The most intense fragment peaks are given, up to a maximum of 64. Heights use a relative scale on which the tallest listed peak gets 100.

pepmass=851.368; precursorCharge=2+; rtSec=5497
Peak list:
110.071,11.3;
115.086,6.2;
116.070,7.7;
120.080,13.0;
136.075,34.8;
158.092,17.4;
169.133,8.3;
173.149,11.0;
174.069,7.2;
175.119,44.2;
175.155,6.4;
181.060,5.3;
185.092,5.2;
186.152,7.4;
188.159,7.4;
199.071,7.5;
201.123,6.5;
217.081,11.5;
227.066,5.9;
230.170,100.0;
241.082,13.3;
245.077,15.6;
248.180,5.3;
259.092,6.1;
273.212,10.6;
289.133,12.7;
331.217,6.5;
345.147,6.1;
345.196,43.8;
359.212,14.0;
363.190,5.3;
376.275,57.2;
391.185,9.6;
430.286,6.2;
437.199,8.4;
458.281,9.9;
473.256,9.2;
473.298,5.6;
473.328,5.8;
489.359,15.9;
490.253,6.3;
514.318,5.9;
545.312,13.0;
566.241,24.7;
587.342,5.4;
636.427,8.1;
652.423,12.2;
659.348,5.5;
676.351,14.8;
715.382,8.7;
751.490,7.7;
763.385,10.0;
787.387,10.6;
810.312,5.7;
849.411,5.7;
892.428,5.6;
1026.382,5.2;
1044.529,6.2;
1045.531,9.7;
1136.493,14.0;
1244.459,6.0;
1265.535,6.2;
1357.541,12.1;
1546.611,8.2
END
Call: (tmt)-DLSMSEEDQ(deam)MMR
Match probability: 99%
Modifications: a TMT 6/10/11-plex tag on the N-terminus and deamidation on Q9
Elemental formula: C64[13C]4H113N16[15N]O27S3
Share of listed intensity explained: 44%
Cleavages seen: 9 of 11
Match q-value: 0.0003
Protein match: E3 ubiquitin-protein ligase HUWE1 (HUWE1, Q7Z6Z7)
Position in protein: 1366-1377
Neutral mass: 1700.721 Da
Interpreted peaks: y1-NH3 = 158.092 | y1 = 175.119 | cleaved tag = 230.170 | y2-NH3 = 289.133 | b1 = 345.196 | a2 = 430.286 | y3 = 437.199 | b2 = 458.281 | b3 = 545.312 | y4 = 566.241 | b4 = 676.351 | b5 = 763.385 | y6 = 810.312 | b6 = 892.428 | y8 = 1026.382 | b8 = 1136.493 | y10 = 1244.459 | b9 = 1265.535 | y11 = 1357.541

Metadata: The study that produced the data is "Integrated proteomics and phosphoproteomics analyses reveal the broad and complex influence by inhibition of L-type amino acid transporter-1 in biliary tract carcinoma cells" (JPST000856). The sample comes from Homo sapiens. The sample: strain: HuCCT1; material: biliary tract cancer cells; extract: whole proteome. Digestion of the proteins employed trypsin. Instrument: Q Exactive.